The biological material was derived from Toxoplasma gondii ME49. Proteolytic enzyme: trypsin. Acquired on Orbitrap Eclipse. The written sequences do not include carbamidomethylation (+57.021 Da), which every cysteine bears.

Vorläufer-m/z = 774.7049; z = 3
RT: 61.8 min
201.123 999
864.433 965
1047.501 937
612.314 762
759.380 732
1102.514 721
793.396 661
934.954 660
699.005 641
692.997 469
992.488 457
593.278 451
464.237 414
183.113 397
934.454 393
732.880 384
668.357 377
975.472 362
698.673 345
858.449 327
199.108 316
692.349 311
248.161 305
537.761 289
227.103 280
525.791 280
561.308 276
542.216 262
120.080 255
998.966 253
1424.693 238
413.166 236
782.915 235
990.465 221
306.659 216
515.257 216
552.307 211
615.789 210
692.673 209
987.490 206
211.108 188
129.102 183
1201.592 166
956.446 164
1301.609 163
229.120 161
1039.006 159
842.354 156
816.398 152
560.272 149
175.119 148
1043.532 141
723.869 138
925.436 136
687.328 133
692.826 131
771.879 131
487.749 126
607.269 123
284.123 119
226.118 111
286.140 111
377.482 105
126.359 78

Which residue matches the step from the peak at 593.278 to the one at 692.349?
The gap amounts to 99.071; the matching residue is valine (V) at residue mass 99.068.

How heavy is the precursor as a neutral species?
2321.093 Da, i.e. (m/z − 1.00728) × 3.

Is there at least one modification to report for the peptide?
The answer is no.

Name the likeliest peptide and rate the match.
EVPEGEEKGDLFQATVESETK
Reliability: very strong

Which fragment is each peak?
[(201.123, "a2"), (864.433, "y8"), (1047.501, "y19++"), (793.396, "y7"), (934.954, "y17++ 13C"), (699.005, "y19+++ 13C"), (992.488, "y9"), (593.278, "y5"), (464.237, "y4"), (934.454, "y17++"), (975.472, "y9-NH3"), (698.673, "y19+++"), (692.349, "y6"), (248.161, "y2"), (120.080, "Imm-F"), (998.966, "y18++"), (1424.693, "y13"), (413.166, "int. PEGE"), (990.465, "y18-NH3++"), (211.108, "b2-H2O"), (129.102, "y1-H2O"), (229.120, "b2"), (925.436, "y17-H2O++"), (487.749, "y9-H2O++"), (284.123, "int. PEG"), (286.140, "int. GDL")]